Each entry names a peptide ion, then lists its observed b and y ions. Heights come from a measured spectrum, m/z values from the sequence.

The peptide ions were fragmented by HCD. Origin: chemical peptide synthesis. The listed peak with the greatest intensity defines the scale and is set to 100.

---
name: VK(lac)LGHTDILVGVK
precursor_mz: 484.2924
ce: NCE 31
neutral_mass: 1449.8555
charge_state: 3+
data:
- mass_to_charge: 147.113
  i: 100
  ion: "y1"
- mass_to_charge: 676.401
  i: 85
  ion: "y12(2+)"
- mass_to_charge: 576.343
  i: 71
  ion: "y11(2+)"
- mass_to_charge: 300.192
  i: 66
  ion: "b2"
- mass_to_charge: 491.290
  i: 53
  ion: "y9(2+)"
- mass_to_charge: 303.203
  i: 50
  ion: "y3"
- mass_to_charge: 844.514
  i: 36
  ion: "y8"
- mass_to_charge: 402.271
  i: 36
  ion: "y4"
- mass_to_charge: 304.182
  i: 33
  ion: "b5(2+)"
- mass_to_charge: 519.801
  i: 28
  ion: "y10(2+)"
- mass_to_charge: 1049.599
  i: 24
  ion: "b9"
- mass_to_charge: 246.181
  i: 23
  ion: "y2"
- mass_to_charge: 412.219
  i: 23
  ion: "b7(2+)"
- mass_to_charge: 743.466
  i: 21
  ion: "y7"
- mass_to_charge: 515.355
  i: 19
  ion: "y5"
- mass_to_charge: 628.439
  i: 18
  ion: "y6"
- mass_to_charge: 936.515
  i: 17
  ion: "b8"
- mass_to_charge: 1038.594
  i: 15
  ion: "y10"
- mass_to_charge: 823.431
  i: 15
  ion: "b7"
- mass_to_charge: 470.297
  i: 13
  ion: "b4"
- mass_to_charge: 468.761
  i: 13
  ion: "b8(2+)"
- mass_to_charge: 372.237
  i: 10
  ion: "y7(2+)"
- mass_to_charge: 607.356
  i: 10
  ion: "b5"
- mass_to_charge: 525.303
  i: 5
  ion: "b9(2+)"
- mass_to_charge: 413.276
  i: 4
  ion: "b3"
- mass_to_charge: 981.573
  i: 4
  ion: "y9"
- mass_to_charge: 1151.678
  i: 4
  ion: "y11"
- mass_to_charge: 1205.689
  i: 3
  ion: "b11"
- mass_to_charge: 354.706
  i: 3
  ion: "b6(2+)"
- mass_to_charge: 603.348
  i: 2
  ion: "b11(2+)"
- mass_to_charge: 201.639
  i: 2
  ion: "y4(2+)"
- mass_to_charge: 652.882
  i: 1
  ion: "b12(2+)"

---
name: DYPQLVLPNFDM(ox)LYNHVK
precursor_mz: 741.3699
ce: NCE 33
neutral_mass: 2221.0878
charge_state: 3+
data:
- mass_to_charge: 697.332
  i: 100
  ion: "y11(2+)"
- mass_to_charge: 1393.657
  i: 68
  ion: "y11"
- mass_to_charge: 660.346
  i: 53
  ion: "y5"
- mass_to_charge: 1035.493
  i: 36
  ion: "y8"
- mass_to_charge: 773.430
  i: 32
  ion: "y6"
- mass_to_charge: 497.283
  i: 29
  ion: "y4"
- mass_to_charge: 147.113
  i: 29
  ion: "y1"
- mass_to_charge: 920.466
  i: 28
  ion: "y7"
- mass_to_charge: 246.181
  i: 26
  ion: "y2"
- mass_to_charge: 753.874
  i: 25
  ion: "y12(2+)"
- mass_to_charge: 383.240
  i: 21
  ion: "y3"
- mass_to_charge: 1182.561
  i: 19
  ion: "y9"
- mass_to_charge: 279.098
  i: 19
  ion: "b2"
- mass_to_charge: 617.293
  i: 15
  ion: "b5"
- mass_to_charge: 1506.741
  i: 13
  ion: "y12"
- mass_to_charge: 518.250
  i: 11
  ion: "y8(2+)"
- mass_to_charge: 972.506
  i: 11
  ion: "y16(2+)"
- mass_to_charge: 1296.604
  i: 11
  ion: "y10"
- mass_to_charge: 591.784
  i: 9
  ion: "y9(2+)"
- mass_to_charge: 460.737
  i: 8
  ion: "y7(2+)"
- mass_to_charge: 648.806
  i: 8
  ion: "y10(2+)"
- mass_to_charge: 376.150
  i: 6
  ion: "b3"
- mass_to_charge: 1605.809
  i: 5
  ion: "y13"
- mass_to_charge: 504.209
  i: 5
  ion: "b4"

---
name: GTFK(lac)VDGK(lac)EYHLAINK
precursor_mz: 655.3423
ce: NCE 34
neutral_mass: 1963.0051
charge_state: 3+
data:
- mass_to_charge: 261.156
  i: 100
  ion: "y2"
- mass_to_charge: 147.113
  i: 77
  ion: "y1"
- mass_to_charge: 680.349
  i: 61
  ion: "y11(2+)"
- mass_to_charge: 729.883
  i: 60
  ion: "y12(2+)"
- mass_to_charge: 622.835
  i: 40
  ion: "y10(2+)"
- mass_to_charge: 159.076
  i: 36
  ion: "b2"
- mass_to_charge: 445.277
  i: 35
  ion: "y4"
- mass_to_charge: 1359.690
  i: 34
  ion: "y11"
- mass_to_charge: 695.420
  i: 32
  ion: "y6"
- mass_to_charge: 558.361
  i: 30
  ion: "y5"
- mass_to_charge: 858.483
  i: 28
  ion: "y7"
- mass_to_charge: 829.941
  i: 27
  ion: "y13(2+)"
- mass_to_charge: 131.081
  i: 24
  ion: "y2(2+)"
- mass_to_charge: 506.261
  i: 23
  ion: "b4"
- mass_to_charge: 987.526
  i: 21
  ion: "y8"
- mass_to_charge: 374.240
  i: 19
  ion: "y3"
- mass_to_charge: 1244.663
  i: 16
  ion: "y10"
- mass_to_charge: 903.475
  i: 15
  ion: "y14(2+)"

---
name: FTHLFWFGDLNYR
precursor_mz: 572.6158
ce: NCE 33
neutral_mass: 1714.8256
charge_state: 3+
data:
- mass_to_charge: 175.119
  i: 100
  ion: "y1"
- mass_to_charge: 737.358
  i: 58
  ion: "y6"
- mass_to_charge: 565.309
  i: 37
  ion: "y4"
- mass_to_charge: 340.672
  i: 34
  ion: "y5(2+)"
- mass_to_charge: 680.336
  i: 22
  ion: "y5"
- mass_to_charge: 499.266
  i: 15
  ion: "b4"
- mass_to_charge: 646.335
  i: 11
  ion: "b5"
- mass_to_charge: 884.426
  i: 11
  ion: "y7"
- mass_to_charge: 452.225
  i: 11
  ion: "y3"
- mass_to_charge: 386.182
  i: 10
  ion: "b3"
- mass_to_charge: 338.182
  i: 7
  ion: "y2"

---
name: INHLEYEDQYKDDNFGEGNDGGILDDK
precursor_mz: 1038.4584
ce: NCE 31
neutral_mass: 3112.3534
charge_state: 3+
data:
- mass_to_charge: 262.140
  i: 100
  ion: "y2"
- mass_to_charge: 365.193
  i: 86
  ion: "b3"
- mass_to_charge: 1003.469
  i: 77
  ion: "y10"
- mass_to_charge: 490.251
  i: 57
  ion: "y4"
- mass_to_charge: 147.113
  i: 51
  ion: "y1"
- mass_to_charge: 1189.533
  i: 48
  ion: "y12"
- mass_to_charge: 1254.028
  i: 44
  ion: "y22(2+)"
- mass_to_charge: 478.277
  i: 40
  ion: "b4"
- mass_to_charge: 1107.975
  i: 36
  ion: "y20(2+)"
- mass_to_charge: 607.320
  i: 32
  ion: "b5"
- mass_to_charge: 899.426
  i: 31
  ion: "b7"
- mass_to_charge: 377.167
  i: 31
  ion: "y3"
- mass_to_charge: 1318.549
  i: 28
  ion: "y23(2+)"
- mass_to_charge: 1305.575
  i: 26
  ion: "b10"
- mass_to_charge: 668.804
  i: 26
  ion: "y13(2+)"
- mass_to_charge: 1014.453
  i: 24
  ion: "b8"
- mass_to_charge: 1132.512
  i: 22
  ion: "y11"
- mass_to_charge: 1680.698
  i: 22
  ion: "y16"
- mass_to_charge: 770.383
  i: 20
  ion: "b6"
- mass_to_charge: 1142.511
  i: 19
  ion: "b9"
- mass_to_charge: 1256.020
  i: 19
  ion: "b22(2+)"
- mass_to_charge: 228.134
  i: 18
  ion: "b2"
- mass_to_charge: 359.193
  i: 17
  ion: "y7(2+)"
- mass_to_charge: 1369.104
  i: 15
  ion: "b24(2+)"
- mass_to_charge: 1055.953
  i: 14
  ion: "b17(2+)"
- mass_to_charge: 1375.091
  i: 14
  ion: "y24(2+)"
- mass_to_charge: 840.853
  i: 12
  ion: "y16(2+)"
- mass_to_charge: 660.356
  i: 12
  ion: "y6"
- mass_to_charge: 183.100
  i: 12
  ion: "b3(2+)"
- mass_to_charge: 1336.602
  i: 10
  ion: "y13"
- mass_to_charge: 717.378
  i: 10
  ion: "y7"
- mass_to_charge: 774.852
  i: 9
  ion: "b12(2+)"
- mass_to_charge: 962.921
  i: 7
  ion: "b15(2+)"
- mass_to_charge: 1426.618
  i: 5
  ion: "b25(2+)"
- mass_to_charge: 189.087
  i: 3
  ion: "y3(2+)"

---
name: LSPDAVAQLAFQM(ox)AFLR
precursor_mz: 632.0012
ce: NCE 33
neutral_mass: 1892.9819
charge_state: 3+
data:
- mass_to_charge: 928.471
  i: 100
  ion: "y7"
- mass_to_charge: 653.344
  i: 68
  ion: "y5"
- mass_to_charge: 999.508
  i: 64
  ion: "y8"
- mass_to_charge: 781.403
  i: 62
  ion: "y6"
- mass_to_charge: 175.119
  i: 59
  ion: "y1"
- mass_to_charge: 506.309
  i: 53
  ion: "y4"
- mass_to_charge: 782.404
  i: 48
  ion: "b8"
- mass_to_charge: 201.123
  i: 47
  ion: "b2"
- mass_to_charge: 583.309
  i: 33
  ion: "b6"
- mass_to_charge: 435.271
  i: 30
  ion: "y3"
- mass_to_charge: 288.203
  i: 28
  ion: "y2"
- mass_to_charge: 1112.592
  i: 27
  ion: "y9"
- mass_to_charge: 654.346
  i: 26
  ion: "b7"
- mass_to_charge: 1311.688
  i: 20
  ion: "y11"
- mass_to_charge: 464.739
  i: 19
  ion: "y7(2+)"
- mass_to_charge: 484.240
  i: 12
  ion: "b5"
- mass_to_charge: 1113.594
  i: 11
  ion: "b11"
- mass_to_charge: 1240.651
  i: 11
  ion: "y10"
- mass_to_charge: 391.205
  i: 7
  ion: "y6(2+)"
- mass_to_charge: 895.488
  i: 7
  ion: "b9"
- mass_to_charge: 298.176
  i: 7
  ion: "b3"
- mass_to_charge: 500.258
  i: 6
  ion: "y8(2+)"
- mass_to_charge: 327.176
  i: 5
  ion: "y5(2+)"
- mass_to_charge: 847.440
  i: 5
  ion: "y15(2+)"

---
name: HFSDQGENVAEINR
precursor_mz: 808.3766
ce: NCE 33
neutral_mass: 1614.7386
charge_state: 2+
data:
- mass_to_charge: 1331.619
  i: 100
  ion: "y12"
- mass_to_charge: 285.135
  i: 83
  ion: "b2"
- mass_to_charge: 1478.687
  i: 34
  ion: "y13"
- mass_to_charge: 1129.560
  i: 31
  ion: "y10"
- mass_to_charge: 1001.501
  i: 26
  ion: "y9"
- mass_to_charge: 175.119
  i: 25
  ion: "y1"
- mass_to_charge: 602.326
  i: 17
  ion: "y5"
- mass_to_charge: 1244.587
  i: 14
  ion: "y11"
- mass_to_charge: 487.194
  i: 13
  ion: "b4"
- mass_to_charge: 815.437
  i: 11
  ion: "y7"
- mass_to_charge: 402.246
  i: 10
  ion: "y3"
- mass_to_charge: 289.162
  i: 8
  ion: "y2"
- mass_to_charge: 701.394
  i: 7
  ion: "y6"
- mass_to_charge: 372.167
  i: 6
  ion: "b3"
- mass_to_charge: 915.359
  i: 5
  ion: "b8"
- mass_to_charge: 944.480
  i: 5
  ion: "y8"
- mass_to_charge: 1214.507
  i: 4
  ion: "b11"
- mass_to_charge: 1014.428
  i: 4
  ion: "b9"
- mass_to_charge: 615.252
  i: 4
  ion: "b5"
- mass_to_charge: 531.289
  i: 3
  ion: "y4"
- mass_to_charge: 507.717
  i: 3
  ion: "b9(2+)"

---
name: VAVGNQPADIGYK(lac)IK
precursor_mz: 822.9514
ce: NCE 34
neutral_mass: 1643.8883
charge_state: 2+
data:
- mass_to_charge: 147.113
  i: 100
  ion: "y1"
- mass_to_charge: 1076.599
  i: 69
  ion: "y9"
- mass_to_charge: 171.113
  i: 69
  ion: "b2"
- mass_to_charge: 260.197
  i: 59
  ion: "y2"
- mass_to_charge: 680.398
  i: 59
  ion: "y5"
- mass_to_charge: 793.482
  i: 31
  ion: "y6"
- mass_to_charge: 460.313
  i: 30
  ion: "y3"
- mass_to_charge: 569.304
  i: 19
  ion: "b6"
- mass_to_charge: 623.376
  i: 19
  ion: "y4"
- mass_to_charge: 908.509
  i: 17
  ion: "y7"
- mass_to_charge: 441.246
  i: 12
  ion: "b5"
- mass_to_charge: 1375.722
  i: 11
  ion: "y12"
- mass_to_charge: 327.203
  i: 9
  ion: "b4"
- mass_to_charge: 270.181
  i: 7
  ion: "b3"

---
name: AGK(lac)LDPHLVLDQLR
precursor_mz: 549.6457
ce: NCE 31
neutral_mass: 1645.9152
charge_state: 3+
data:
- mass_to_charge: 545.822
  i: 100
  ion: "y9(2+)"
- mass_to_charge: 329.182
  i: 62
  ion: "b3"
- mass_to_charge: 856.525
  i: 48
  ion: "y7"
- mass_to_charge: 743.441
  i: 39
  ion: "y6"
- mass_to_charge: 497.296
  i: 36
  ion: "y8(2+)"
- mass_to_charge: 502.282
  i: 23
  ion: "b9(2+)"
- mass_to_charge: 531.289
  i: 20
  ion: "y4"
- mass_to_charge: 644.373
  i: 19
  ion: "y5"
- mass_to_charge: 175.119
  i: 19
  ion: "y1"
- mass_to_charge: 659.878
  i: 18
  ion: "y11(2+)"
- mass_to_charge: 557.293
  i: 16
  ion: "b5"
- mass_to_charge: 788.446
  i: 16
  ion: "y13(2+)"
- mass_to_charge: 416.262
  i: 11
  ion: "y3"
- mass_to_charge: 129.066
  i: 8
  ion: "b2"
- mass_to_charge: 759.936
  i: 6
  ion: "y12(2+)"
- mass_to_charge: 993.584
  i: 5
  ion: "y8"
- mass_to_charge: 603.336
  i: 5
  ion: "y10(2+)"
- mass_to_charge: 1090.637
  i: 5
  ion: "y9"
- mass_to_charge: 396.206
  i: 5
  ion: "b7(2+)"
- mass_to_charge: 442.266
  i: 4
  ion: "b4"
- mass_to_charge: 1205.664
  i: 2
  ion: "y10"
- mass_to_charge: 279.150
  i: 2
  ion: "b5(2+)"
- mass_to_charge: 288.203
  i: 2
  ion: "y2"
- mass_to_charge: 372.224
  i: 1
  ion: "y6(2+)"
- mass_to_charge: 654.346
  i: 1
  ion: "b6"
- mass_to_charge: 904.489
  i: 1
  ion: "b8"